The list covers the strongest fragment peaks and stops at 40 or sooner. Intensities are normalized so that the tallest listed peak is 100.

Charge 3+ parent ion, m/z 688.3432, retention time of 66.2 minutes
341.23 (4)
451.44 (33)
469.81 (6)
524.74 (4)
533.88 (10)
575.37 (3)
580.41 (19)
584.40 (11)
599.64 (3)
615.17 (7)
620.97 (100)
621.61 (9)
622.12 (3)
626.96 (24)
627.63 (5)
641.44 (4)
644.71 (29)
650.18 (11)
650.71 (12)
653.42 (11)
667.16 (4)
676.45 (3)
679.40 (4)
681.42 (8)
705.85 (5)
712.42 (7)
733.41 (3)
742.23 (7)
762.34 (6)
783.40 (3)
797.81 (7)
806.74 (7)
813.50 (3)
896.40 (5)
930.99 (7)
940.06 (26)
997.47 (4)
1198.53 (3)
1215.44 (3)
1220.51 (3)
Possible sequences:
#1 (ac)-AAPEEQDLTQEQTEK(tmtpro) [0.99]
Formula: C80[13C]7H140N20[15N]2O35; Calculated monoisotopic mass: 2062.0027 Da; Intensity explained: 37%; Cleavages seen: 9 of 14; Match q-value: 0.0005; Protein's organism: Mus musculus; Measured neutral mass: 2062.008 Da; Residues whose order the peaks leave open: A1-A2, P3-E5, Q6-D7, E11-Q12
Ion assignments: y(3)++ 341.23, y(1) 451.44, y(5)++ 469.81, y(6)++ 533.88, y(7)-H2O++ 575.37, y(2) 580.41, y(7)++ 584.40, b(6)-H2O 650.18, y(3) 681.42, b(13)-H2O++ 733.41, y(10)++ 762.34, b(7) 783.40, b(8) 896.40, y(13)-H2O++ 930.99, y(13)++ 940.06, b(9) 997.47

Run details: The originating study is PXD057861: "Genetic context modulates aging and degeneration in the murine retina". The sample was obtained from Mus musculus. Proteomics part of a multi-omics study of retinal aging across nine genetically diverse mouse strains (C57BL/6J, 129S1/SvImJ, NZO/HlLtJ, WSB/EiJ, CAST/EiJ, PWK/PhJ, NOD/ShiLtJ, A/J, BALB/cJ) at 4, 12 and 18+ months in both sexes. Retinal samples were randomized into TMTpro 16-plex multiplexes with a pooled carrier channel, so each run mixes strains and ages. Experimental condition: material: retina; mixed conditions: nine mouse strains at 4, 12 and 18 months, both sexes, plus pooled carrier channel. The proteins underwent trypsin digestion. MS2 spectra: CID, acquired on Orbitrap Eclipse. Fragment tolerance: 0.5 m/z.